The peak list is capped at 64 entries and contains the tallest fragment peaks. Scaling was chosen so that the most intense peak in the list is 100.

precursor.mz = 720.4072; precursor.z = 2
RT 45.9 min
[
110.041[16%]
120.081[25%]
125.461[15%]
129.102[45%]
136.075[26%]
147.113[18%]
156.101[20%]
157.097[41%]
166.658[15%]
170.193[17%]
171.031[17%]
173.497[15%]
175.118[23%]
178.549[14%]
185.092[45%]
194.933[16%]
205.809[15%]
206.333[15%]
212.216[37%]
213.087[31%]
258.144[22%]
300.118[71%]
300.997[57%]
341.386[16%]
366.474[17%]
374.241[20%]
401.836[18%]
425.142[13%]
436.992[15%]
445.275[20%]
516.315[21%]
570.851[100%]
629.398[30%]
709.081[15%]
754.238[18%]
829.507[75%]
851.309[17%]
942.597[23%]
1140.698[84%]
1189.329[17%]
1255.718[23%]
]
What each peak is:
m/z 147.113: y1 +K
m/z 374.241: y3 +VQ
m/z 445.275: y4 +A
m/z 516.315: y5 +A
m/z 629.398: y6 +L
m/z 829.507: y7 +K(+72.02)
m/z 942.597: y8 +I
m/z 1140.698: y10 +PT
m/z 570.851: y10++
m/z 1255.718: y11 +D
m/z 185.092: b2 +SP
m/z 300.118: b3 +D
m/z 129.102: y1-H2O
m/z 258.144: y2-NH3
m/z 157.097: a2
m/z 213.087: internal PD
Suggested sequence: SPDPTIK(+72.02)LAAVQK
Confidence: strong
Also possible: n/a
Error: -2.3 ppm | Explained intensity: 58% | Cleavages seen: 9 of 12 | Neutral mass: 1438.800 Da

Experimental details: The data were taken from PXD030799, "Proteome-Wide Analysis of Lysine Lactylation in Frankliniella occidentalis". Organism of origin: Frankliniella sp. BIOUG14947-G11. Sample details: material: whole insect; extract: anti-lactyllysine immunoaffinity enrichment. Proteolytic enzyme: trypsin. Instrument: Q Exactive HF, HCD.